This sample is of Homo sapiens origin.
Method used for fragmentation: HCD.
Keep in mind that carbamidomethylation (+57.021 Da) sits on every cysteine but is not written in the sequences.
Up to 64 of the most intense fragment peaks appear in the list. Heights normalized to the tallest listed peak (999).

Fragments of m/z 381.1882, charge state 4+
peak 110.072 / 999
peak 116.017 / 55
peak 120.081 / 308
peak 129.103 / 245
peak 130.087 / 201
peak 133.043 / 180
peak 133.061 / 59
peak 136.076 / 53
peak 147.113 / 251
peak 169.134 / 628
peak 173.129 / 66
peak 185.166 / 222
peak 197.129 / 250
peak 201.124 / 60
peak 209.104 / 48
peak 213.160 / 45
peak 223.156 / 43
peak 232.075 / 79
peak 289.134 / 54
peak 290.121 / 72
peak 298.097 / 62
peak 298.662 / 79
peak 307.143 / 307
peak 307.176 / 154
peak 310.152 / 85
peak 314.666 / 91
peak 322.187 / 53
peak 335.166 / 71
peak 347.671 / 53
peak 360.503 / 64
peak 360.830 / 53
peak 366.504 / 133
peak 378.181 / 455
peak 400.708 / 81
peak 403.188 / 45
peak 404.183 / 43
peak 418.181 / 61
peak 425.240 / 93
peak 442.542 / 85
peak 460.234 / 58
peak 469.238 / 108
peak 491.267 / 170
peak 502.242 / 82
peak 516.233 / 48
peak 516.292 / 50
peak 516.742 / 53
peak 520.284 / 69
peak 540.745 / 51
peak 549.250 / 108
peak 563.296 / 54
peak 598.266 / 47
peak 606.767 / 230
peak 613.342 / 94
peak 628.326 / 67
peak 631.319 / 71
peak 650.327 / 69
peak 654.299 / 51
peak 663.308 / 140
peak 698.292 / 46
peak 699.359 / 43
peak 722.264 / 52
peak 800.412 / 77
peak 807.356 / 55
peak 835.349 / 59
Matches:
  PVLDCHTAHIACK (0.50)
  PVIDCHTAHIACK (0.50)
I/L variants: identical fragment masses.
Observed mass: 1520.724 Da
Ion assignments (top candidate):
Imm-H 110.072
y1-18 129.103
y1-17 130.087
Imm-C(cam) 133.043
y1 147.113
a2 169.134
int VL-28 185.166
b2 197.129
int AH 209.104
int VL 213.160
int AC 232.075
y2-18 289.134
y2-17 290.121
int CH 298.097
y2 307.143
int HTA 310.152
y5^2 314.666
int AHI 322.187
y9^3 366.504
y3 378.181
y7^2 400.708
b7-18^2 403.188
b4 425.240
y11^3 442.542
y8-18^2 460.234
y8^2 469.238
y4 491.267
y9-17^2 540.745
y9^2 549.250
y10^2 606.767
y5 628.326
y11-18^2 654.299
y11^2 663.308
y6 699.359
y7 800.412